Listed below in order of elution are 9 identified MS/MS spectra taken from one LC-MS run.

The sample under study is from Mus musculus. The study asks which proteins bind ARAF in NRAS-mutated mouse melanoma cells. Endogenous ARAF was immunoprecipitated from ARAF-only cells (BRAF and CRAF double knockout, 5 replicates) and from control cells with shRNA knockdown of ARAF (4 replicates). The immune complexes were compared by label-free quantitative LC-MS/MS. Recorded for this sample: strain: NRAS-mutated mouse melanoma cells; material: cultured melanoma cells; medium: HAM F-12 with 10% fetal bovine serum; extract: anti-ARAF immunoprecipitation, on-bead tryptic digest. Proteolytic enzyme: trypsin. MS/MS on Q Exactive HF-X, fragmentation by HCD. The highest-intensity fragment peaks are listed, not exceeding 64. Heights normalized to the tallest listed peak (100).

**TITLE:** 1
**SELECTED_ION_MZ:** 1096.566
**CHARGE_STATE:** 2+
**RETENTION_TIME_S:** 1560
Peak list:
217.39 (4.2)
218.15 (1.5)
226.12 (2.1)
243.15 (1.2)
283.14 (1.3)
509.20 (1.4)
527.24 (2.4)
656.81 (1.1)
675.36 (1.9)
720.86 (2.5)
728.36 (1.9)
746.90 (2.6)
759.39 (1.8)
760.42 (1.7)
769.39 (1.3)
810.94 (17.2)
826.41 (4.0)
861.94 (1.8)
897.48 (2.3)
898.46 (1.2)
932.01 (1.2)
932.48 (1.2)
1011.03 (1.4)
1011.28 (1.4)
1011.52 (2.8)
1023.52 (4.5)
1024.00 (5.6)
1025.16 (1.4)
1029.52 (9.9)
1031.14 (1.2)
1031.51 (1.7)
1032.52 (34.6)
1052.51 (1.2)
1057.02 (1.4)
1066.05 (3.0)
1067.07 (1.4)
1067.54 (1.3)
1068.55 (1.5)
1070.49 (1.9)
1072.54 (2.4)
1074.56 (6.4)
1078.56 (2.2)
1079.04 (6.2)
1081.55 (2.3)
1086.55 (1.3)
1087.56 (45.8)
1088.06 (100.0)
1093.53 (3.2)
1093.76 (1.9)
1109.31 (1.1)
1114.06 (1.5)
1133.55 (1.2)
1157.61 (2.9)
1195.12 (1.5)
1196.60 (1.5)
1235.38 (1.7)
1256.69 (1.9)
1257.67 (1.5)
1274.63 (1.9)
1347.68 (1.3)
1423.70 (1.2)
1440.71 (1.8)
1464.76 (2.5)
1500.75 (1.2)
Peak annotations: 675.36: y7 | 728.36: b6 | 759.39: b14++ | 810.94: y16++ | 1023.52: b20++ | 1068.55: b10-H2O | 1086.55: b10 | 1087.56: parent-H2O++ | 1088.06: parent-NH3++ | 1274.63: b12 | 1464.76: y15 | 1500.75: b14-NH3
Putative IDs:
1. QLQSDRGTISTSSRPVSTSGK (confidence 90%)
Mods: none | Monoisotopic mass: 2191.1193 Da | Backbone bonds with an ion: 6 of 20 | Protein match: E3 ubiquitin-protein ligase MYCBP2 (Mycbp2, Q7TPH6) | Residues whose order the peaks leave open: Q1-D5, G7-S10, T11-S12, S13-R14, P15-G20

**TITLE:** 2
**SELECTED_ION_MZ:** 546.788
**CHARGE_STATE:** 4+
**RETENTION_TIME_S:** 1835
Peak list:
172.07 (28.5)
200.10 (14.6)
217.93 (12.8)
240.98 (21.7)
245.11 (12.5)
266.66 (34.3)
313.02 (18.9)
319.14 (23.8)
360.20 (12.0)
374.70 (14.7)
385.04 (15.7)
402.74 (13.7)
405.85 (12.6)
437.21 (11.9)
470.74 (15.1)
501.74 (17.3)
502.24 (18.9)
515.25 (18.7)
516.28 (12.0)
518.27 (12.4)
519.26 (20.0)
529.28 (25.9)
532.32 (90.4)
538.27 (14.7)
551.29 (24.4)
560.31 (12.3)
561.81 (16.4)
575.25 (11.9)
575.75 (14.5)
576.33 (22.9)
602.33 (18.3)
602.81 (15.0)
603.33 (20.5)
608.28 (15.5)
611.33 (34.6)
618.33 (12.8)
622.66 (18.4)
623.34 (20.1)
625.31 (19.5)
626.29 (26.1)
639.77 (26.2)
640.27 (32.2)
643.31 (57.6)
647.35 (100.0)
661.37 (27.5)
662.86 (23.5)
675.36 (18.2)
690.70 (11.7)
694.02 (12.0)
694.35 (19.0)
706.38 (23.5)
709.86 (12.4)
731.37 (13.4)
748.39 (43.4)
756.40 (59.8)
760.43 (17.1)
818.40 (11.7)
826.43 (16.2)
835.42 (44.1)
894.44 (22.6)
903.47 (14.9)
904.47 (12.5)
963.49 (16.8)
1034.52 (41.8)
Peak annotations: 172.07: b2 | 200.10: int AQ | 266.66: y5++ | 319.14: b3 | 374.70: y7++ | 470.74: b8++ | 515.25: b5-H2O | 519.26: b9++ | 532.32: y5 | 551.29: y15+++ | 602.33: b11-H2O++ | 602.81: b11-NH3++ | 611.33: b11++ | 622.66: y17+++ | 647.35: y6 | 675.36: b12++ | 690.70: y19+++ | 709.86: b13-H2O++ | 731.37: y7-NH3 | 748.39: y7 | 818.40: y8-NH3 | 826.43: b7 | 835.42: y8 | 963.49: y9 | 1034.52: y10
Putative IDs:
1. NGFTLHRNPIAQSTDGARTK (confidence 99%)
Mods: none | Monoisotopic mass: 2183.1196 Da | Backbone bonds with an ion: 13 of 19 | Protein match: F-box/SPRY domain-containing protein 1 (Fbxo45, Q8K3B1) | Residues whose order the peaks leave open: T4-L5, H6-R7, G16-K20

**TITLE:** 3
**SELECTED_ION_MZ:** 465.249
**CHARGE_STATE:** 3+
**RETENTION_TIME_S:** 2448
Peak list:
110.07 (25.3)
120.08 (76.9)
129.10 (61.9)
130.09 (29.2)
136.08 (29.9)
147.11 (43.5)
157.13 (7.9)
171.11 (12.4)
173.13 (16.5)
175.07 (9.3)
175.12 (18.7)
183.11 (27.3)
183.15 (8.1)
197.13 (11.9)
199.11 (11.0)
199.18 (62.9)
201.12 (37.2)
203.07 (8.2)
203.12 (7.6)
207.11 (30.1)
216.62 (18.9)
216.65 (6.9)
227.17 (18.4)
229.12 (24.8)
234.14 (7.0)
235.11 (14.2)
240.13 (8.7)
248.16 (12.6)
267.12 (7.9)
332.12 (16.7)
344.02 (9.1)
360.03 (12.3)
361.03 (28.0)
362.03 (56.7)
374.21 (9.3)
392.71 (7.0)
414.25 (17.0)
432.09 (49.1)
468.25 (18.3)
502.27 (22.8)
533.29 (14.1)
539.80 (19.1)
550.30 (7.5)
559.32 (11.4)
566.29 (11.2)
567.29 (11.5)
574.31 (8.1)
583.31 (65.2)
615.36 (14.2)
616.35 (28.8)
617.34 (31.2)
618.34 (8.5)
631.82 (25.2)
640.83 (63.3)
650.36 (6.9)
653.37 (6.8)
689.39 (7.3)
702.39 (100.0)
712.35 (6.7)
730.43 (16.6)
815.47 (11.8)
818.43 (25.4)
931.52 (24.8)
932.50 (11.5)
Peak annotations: 120.08: imm(F) | 129.10: y1-H2O | 130.09: y1-NH3 | 147.11: y1 | 201.12: a2 | 229.12: b2 | 248.16: y2 | 533.29: y5 | 539.80: y9++ | 574.31: y10-H2O++ | 583.31: y10++ | 631.82: y11-H2O++ | 640.83: y11++ | 689.39: y6 | 818.43: y7 | 931.52: y8
Putative IDs:
1. LDSFLERPSTTK (confidence 99%)
Mods: none | Monoisotopic mass: 1392.7249 Da | Backbone bonds with an ion: 9 of 11 | Protein match: Kinesin-like protein KIF3C (Kif3c, O35066) | Residues whose order the peaks leave open: P8-T10
Likely interfering peptide: LLSLQAQR (2+, m/z 464.78): 175.12: y1 | 227.17: b2 | 374.21: y3 | 502.27: y4 | 615.36: y5 | 702.39: y6 | 815.47: y7

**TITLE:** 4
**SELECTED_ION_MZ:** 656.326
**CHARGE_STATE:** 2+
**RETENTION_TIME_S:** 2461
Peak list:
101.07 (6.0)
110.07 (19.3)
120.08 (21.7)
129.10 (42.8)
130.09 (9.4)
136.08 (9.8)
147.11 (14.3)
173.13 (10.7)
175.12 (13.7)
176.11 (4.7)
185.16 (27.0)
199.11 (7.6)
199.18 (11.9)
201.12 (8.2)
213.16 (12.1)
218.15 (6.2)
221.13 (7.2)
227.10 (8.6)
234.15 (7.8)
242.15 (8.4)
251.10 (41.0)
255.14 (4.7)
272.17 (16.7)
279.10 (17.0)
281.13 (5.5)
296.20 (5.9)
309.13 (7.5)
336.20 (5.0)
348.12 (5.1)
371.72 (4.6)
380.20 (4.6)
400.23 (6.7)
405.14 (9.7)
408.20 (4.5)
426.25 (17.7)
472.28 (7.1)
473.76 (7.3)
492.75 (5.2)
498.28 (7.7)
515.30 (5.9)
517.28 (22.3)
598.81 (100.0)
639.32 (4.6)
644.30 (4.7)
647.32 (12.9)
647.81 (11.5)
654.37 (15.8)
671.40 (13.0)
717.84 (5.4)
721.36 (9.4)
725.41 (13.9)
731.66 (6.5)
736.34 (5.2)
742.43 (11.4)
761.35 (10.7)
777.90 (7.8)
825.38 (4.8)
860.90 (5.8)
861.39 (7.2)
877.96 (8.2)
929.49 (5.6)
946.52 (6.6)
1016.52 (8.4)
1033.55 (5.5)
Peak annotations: 120.08: imm(F) | 136.08: imm(Y) | 175.12: y1 | 251.10: a2 | 255.14: y2-NH3 | 272.17: y2 | 279.10: b2 | 336.20: y6++ | 348.12: b3-H2O | 371.72: y7++ | 400.23: int GVSR | 405.14: b4-H2O | 473.76: y9++ | 498.28: y4-NH3 | 517.28: y10++ | 598.81: y11++ | 647.32: parent-H2O++ | 647.81: parent-NH3++ | 654.37: y6-NH3 | 671.40: y6 | 725.41: y7-NH3 | 742.43: y7 | 929.49: y9-NH3 | 946.52: y9 | 1016.52: y10-NH3 | 1033.55: y10
Putative IDs:
1. DYSGFAGVSRPR (confidence 99%)
Mods: none | Monoisotopic mass: 1310.6367 Da | Backbone bonds with an ion: 7 of 11 | Protein match: Bcl-2-associated transcription factor 1 (Bclaf1, Q8K019) | Residues whose order the peaks leave open: G4-F5, G7-R10

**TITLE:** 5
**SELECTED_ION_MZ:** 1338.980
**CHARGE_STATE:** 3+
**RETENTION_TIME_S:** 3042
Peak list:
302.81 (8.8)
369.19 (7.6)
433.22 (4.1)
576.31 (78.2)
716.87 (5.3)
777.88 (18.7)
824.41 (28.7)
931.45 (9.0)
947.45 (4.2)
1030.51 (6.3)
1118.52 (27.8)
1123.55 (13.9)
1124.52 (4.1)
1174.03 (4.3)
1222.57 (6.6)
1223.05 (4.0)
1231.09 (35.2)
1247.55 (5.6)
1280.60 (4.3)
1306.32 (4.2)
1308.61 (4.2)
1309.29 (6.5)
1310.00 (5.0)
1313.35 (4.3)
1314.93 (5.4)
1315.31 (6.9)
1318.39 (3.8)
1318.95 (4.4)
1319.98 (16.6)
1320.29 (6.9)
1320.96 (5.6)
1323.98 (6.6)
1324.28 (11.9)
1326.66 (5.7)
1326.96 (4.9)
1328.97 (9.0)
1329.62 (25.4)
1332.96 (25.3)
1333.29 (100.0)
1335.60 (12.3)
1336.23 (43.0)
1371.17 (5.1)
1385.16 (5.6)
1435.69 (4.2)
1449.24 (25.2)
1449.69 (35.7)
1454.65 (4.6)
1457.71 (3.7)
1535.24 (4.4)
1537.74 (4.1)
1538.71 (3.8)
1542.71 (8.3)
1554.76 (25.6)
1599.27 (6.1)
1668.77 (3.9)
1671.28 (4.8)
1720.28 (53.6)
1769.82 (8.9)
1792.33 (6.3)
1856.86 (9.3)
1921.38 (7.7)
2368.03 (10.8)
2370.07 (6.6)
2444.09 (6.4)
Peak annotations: 433.22: b3 | 576.31: y6 | 777.88: y16++ | 824.41: b14++ | 931.45: b7 | 947.45: y10 | 1030.51: b18++ | 1118.52: y12 | 1123.55: b20++ | 1222.57: b22-NH3++ | 1231.09: b22++ | 1247.55: y13 | 1332.96: parent-H2O+++ | 1333.29: parent-NH3+++ | 1457.71: y15 | 1537.74: y16-NH3 | 1542.71: y31++ | 1554.76: y16 | 1668.77: y17 | 1671.28: y33++ | 1720.28: b32++ | 1769.82: y18
Putative IDs:
1. FREIQQELSSGRSEGQLNGETNPPIEGNQAGDTAASAR (confidence 90%)
Mods: none | Monoisotopic mass: 4013.9063 Da | Backbone bonds with an ion: 13 of 37 | Protein match: Protein SON (Son, Q9QX47) | Residues whose order the peaks leave open: F1-E3, I4-Q5, Q6-E7, L8-E14, G15-N18, G19-E20, P24-I25, G27-N28, Q29-D32, T33-R38

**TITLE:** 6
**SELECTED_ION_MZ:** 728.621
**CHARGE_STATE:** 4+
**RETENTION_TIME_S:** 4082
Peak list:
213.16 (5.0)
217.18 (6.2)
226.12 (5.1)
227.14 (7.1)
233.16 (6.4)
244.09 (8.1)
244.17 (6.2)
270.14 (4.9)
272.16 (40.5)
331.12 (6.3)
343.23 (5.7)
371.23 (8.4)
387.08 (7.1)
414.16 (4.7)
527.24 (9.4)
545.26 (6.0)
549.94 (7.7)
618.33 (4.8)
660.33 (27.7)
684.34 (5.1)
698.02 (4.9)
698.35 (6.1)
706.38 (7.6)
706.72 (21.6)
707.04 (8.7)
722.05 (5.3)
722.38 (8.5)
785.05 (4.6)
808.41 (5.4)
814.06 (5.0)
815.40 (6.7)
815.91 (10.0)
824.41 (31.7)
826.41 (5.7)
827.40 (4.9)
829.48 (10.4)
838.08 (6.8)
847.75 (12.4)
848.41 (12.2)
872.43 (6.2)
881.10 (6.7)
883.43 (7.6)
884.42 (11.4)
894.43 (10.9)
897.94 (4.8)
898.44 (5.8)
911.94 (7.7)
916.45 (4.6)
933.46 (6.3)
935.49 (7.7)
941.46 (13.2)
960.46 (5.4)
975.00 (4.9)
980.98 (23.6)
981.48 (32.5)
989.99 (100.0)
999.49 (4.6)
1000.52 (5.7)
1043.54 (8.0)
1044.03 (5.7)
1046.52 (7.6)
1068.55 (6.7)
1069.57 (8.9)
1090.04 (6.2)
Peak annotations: 213.16: int LV | 244.17: a3 | 272.16: b3 | 343.23: a4 | 371.23: b4 | 549.94: y14+++ | 618.33: y5 | 660.33: y17+++ | 698.02: y18+++ | 785.05: y21+++ | 814.06: y22+++ | 815.40: y14-H2O++ | 815.91: y14-NH3++ | 824.41: y14++ | 847.75: y23+++ | 872.43: y7-NH3 | 897.94: y15++ | 898.44: y15++ iso1 | 941.46: y16++ | 980.98: y17-H2O++ | 981.48: y17-NH3++ | 989.99: y17++ | 1046.52: y18++ | 1090.04: b21++
Putative IDs:
1. SALVTSSSSLPSFPSTLSWSRDESARR (confidence 90%)
Mods: none | Monoisotopic mass: 2910.4472 Da | Backbone bonds with an ion: 11 of 26 | Protein match: ARF GTPase-activating protein GIT2 (Git2, Q9JLQ2) | Residues whose order the peaks leave open: S1-L3, P14-R21, E23-R27

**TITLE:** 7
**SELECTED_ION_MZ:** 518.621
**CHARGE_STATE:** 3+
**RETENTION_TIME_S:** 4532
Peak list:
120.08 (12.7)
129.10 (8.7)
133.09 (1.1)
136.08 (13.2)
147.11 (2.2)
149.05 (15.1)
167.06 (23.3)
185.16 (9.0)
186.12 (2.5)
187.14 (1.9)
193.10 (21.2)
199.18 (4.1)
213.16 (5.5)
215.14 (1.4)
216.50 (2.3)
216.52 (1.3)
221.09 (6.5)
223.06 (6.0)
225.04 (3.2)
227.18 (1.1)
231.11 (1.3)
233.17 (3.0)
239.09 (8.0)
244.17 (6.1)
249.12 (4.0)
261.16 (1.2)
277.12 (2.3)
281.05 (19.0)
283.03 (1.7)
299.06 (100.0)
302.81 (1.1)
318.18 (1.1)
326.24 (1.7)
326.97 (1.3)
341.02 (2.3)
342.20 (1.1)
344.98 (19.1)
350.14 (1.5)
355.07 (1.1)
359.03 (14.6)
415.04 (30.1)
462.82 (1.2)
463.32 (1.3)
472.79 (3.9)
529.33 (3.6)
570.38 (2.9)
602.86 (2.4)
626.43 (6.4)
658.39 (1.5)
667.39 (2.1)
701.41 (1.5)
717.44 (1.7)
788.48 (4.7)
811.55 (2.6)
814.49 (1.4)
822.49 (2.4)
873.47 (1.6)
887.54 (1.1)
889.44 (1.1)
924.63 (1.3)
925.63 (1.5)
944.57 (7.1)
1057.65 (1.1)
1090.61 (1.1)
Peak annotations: 120.08: imm(F) | 129.10: y1-H2O | 136.08: imm(Y) | 147.11: y1 | 193.10: a2 | 221.09: b2 | 244.17: y2 | 318.18: int FLG | 350.14: b3 | 472.79: y9++ | 529.33: y10++ | 602.86: y11++ | 658.39: y12-H2O++ | 667.39: y12++ | 717.44: y6 | 788.48: y7 | 887.54: y8 | 944.57: y9 | 1057.65: y10
Putative IDs:
1. GYEFLGVAFRGLPK (confidence 99%)
Mods: none | Monoisotopic mass: 1552.8402 Da | Backbone bonds with an ion: 9 of 13 | Protein match: F-box/SPRY domain-containing protein 1 (Fbxo45, Q8K3B1) | Residues whose order the peaks leave open: G1-Y2, F9-L12

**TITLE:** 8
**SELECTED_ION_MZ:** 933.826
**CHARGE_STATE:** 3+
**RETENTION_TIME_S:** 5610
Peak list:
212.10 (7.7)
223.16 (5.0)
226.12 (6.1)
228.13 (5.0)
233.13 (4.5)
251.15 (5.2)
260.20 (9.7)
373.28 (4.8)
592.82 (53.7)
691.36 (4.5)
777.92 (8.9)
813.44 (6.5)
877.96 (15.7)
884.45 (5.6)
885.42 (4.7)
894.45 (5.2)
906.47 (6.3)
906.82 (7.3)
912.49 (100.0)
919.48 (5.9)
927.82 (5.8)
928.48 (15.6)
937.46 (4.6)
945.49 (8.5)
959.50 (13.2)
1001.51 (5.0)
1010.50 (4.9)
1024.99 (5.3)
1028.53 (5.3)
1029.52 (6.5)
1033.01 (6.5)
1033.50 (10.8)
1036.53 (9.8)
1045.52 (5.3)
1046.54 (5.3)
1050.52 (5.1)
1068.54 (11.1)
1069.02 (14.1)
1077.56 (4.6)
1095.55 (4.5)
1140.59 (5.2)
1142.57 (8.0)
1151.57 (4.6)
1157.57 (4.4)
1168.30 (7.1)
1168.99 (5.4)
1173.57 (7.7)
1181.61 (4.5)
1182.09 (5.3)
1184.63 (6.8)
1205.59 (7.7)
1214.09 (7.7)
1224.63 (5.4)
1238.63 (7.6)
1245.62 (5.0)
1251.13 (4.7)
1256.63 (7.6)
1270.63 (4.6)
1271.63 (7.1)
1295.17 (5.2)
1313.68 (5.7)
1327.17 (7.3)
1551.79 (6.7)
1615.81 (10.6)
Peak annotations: 260.20: y2 | 373.28: y3 | 592.82: b10++ | 777.92: b13++ | 813.44: b14++ | 877.96: b15++ | 927.82: parent-H2O+++ | 1033.01: b17++ | 1033.50: b17++ iso1 | 1068.54: b18++ | 1142.57: y20-H2O++ | 1151.57: y20++ | 1181.61: y11-CH4SO | 1184.63: b10 | 1214.09: b21++ | 1245.62: y11 | 1270.63: b22++ | 1327.17: b23++ | 1615.81: y14
Putative IDs:
1. RELVTNRTVDWALAEYM[+15.9949]AFGSLLK (confidence 90%)
Mods: oxidation on M17 | Monoisotopic mass: 2798.4425 Da | Backbone bonds with an ion: 10 of 23 | Protein match: 2-oxoglutarate dehydrogenase complex component E1 (Ogdh, Q60597) | Residues whose order the peaks leave open: R1-V4, T5-D10, W11-L13, Y16-M17, F19-S21

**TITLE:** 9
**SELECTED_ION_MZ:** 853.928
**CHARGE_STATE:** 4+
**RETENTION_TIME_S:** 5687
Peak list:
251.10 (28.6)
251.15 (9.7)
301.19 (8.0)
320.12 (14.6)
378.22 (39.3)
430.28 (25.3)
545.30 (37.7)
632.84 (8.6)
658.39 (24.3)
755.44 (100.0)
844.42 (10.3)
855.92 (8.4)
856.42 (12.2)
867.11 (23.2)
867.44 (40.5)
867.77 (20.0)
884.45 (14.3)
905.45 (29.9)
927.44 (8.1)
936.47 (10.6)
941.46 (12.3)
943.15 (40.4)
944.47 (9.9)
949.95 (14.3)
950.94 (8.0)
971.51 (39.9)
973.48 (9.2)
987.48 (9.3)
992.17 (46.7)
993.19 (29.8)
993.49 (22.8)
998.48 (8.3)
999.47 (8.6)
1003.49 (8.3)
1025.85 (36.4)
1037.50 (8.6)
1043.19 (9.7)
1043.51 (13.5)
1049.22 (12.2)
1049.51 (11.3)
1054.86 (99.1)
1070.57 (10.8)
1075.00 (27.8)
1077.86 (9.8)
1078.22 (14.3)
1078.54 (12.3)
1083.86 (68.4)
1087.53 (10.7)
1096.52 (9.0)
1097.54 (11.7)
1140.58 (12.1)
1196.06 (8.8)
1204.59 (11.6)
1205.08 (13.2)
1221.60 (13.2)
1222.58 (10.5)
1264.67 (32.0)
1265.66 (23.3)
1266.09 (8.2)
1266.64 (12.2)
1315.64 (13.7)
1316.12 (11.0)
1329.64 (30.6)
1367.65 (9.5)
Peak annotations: 251.10: b2 | 320.12: b3-H2O | 378.22: y7++ | 430.28: y4 | 545.30: y5 | 632.84: y12++ | 658.39: y6 | 755.44: y7 | 867.11: y23+++ | 867.44: y8-NH3 | 905.45: y24+++ | 943.15: y25+++ | 971.51: y9 | 992.17: y26+++ | 1025.85: y27+++ | 1054.86: y28+++ | 1070.57: y10 | 1075.00: b18++ | 1083.86: y29+++ | 1221.60: b21++ | 1264.67: y12 | 1329.64: b23++
Putative IDs:
1. YSSTFLDSAWRDLFSRSEPPVSEPLDVVGR (confidence 90%)
Mods: none | Monoisotopic mass: 3411.6735 Da | Backbone bonds with an ion: 14 of 29 | Protein match: Phosphofurin acidic cluster sorting protein 1 (Pacs1, Q8K212) | Residues whose order the peaks leave open: S8-E18, S22-E23, V27-R30